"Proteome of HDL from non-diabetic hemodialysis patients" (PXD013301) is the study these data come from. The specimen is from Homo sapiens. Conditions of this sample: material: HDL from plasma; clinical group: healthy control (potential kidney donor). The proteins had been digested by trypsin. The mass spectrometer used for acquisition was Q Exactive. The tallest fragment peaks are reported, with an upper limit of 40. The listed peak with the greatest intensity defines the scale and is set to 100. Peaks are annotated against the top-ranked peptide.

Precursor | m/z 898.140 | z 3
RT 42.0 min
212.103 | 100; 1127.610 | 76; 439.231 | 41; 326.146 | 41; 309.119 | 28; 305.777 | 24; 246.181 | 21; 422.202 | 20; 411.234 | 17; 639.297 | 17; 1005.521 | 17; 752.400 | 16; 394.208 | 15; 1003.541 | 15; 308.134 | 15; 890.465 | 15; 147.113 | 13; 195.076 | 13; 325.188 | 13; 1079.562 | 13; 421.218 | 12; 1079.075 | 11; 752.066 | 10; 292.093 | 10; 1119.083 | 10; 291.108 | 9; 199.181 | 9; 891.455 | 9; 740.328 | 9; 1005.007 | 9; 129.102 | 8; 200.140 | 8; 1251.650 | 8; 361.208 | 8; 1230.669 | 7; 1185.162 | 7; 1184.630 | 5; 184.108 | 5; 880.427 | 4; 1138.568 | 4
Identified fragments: 129.102 = y1-H2O | 147.113 = y1 | 184.108 = a2 | 195.076 = b2-NH3 | 212.103 = b2 | 246.181 = y2 | 308.134 = b3-H2O | 309.119 = b3-NH3 | 325.188 = internal PNL | 326.146 = b3 | 361.208 = y3 | 411.234 = a4 | 421.218 = b4-H2O | 422.202 = b4-NH3 | 439.231 = b4 | 639.297 = internal PPETVD | 890.465 = y8 | 1003.541 = y9 | 1079.075 = y19++ | 1119.083 = y20-NH3++ | 1127.610 = y20++ | 1230.669 = y11
Putative IDs:
  NPNLPPETVDSLK(+57.02)NILTSNNIDVK 0.15
  NPNLPPE(+57.02)TVDSLKNILTSNNIDVK 0.10
  NPNLPPETVD(+57.02)SLKNILTSNNIDVK 0.10
Neutral mass: 2691.398 Da